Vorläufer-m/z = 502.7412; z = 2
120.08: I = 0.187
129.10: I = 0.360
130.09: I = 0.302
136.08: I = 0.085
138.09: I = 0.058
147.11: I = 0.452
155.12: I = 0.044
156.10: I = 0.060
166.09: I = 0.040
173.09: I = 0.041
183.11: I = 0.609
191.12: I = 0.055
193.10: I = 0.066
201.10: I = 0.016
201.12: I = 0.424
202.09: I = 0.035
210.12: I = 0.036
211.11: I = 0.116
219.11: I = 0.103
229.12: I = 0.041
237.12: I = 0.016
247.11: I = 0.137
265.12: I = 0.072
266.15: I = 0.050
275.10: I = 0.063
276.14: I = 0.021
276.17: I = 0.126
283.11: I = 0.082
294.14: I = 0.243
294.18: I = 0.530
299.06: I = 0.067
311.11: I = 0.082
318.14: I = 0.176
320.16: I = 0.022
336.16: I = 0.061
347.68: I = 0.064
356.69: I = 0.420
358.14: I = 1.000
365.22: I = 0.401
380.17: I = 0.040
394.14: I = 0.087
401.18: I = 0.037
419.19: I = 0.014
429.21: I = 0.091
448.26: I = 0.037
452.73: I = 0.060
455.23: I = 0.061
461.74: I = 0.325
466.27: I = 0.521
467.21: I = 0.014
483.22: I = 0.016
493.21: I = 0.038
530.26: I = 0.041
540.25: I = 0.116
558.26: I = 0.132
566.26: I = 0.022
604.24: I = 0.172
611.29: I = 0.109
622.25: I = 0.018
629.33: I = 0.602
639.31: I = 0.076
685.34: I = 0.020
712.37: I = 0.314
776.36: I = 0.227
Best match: EVM[+15.9949]YTAFK [almost certain]
Calculated monoisotopic mass: 1003.4685 Da | Precursor neutral mass: 1003.468 Da | Residues the ladder does not order: E1-V2
Annotation: 120.08 (imm(F)), 129.10 (y1-H2O), 130.09 (y1-NH3), 136.08 (imm(Y)), 147.11 (y1), 173.09 (internal TA), 191.12 (internal AF-CO), 201.12 (a2), 211.11 (b2-H2O), 219.11 (internal AF), 229.12 (b2), 237.12 (internal YT-CO), 247.11 (internal YT-H2O), 265.12 (internal YT), 276.17 (y2-H2O), 283.11 (internal M[+15.9949]Y-CO), 294.18 (y2), 311.11 (internal M[+15.9949]Y), 318.14 (internal YTA-H2O), 320.16 (internal TAF), 336.16 (internal YTA), 358.14 (b3-H2O), 365.22 (y3), 380.17 (y6-NH3++), 429.21 (y7-H2O++), 448.26 (y4-H2O), 466.27 (y4), 483.22 (internal YTAF), 622.25 (b5-H2O), 629.33 (y5), 712.37 (y6-CH4SO), 776.36 (y6)

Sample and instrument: Species: Homo sapiens. The proteins were cleaved with trypsin. Fragmentation type: HCD.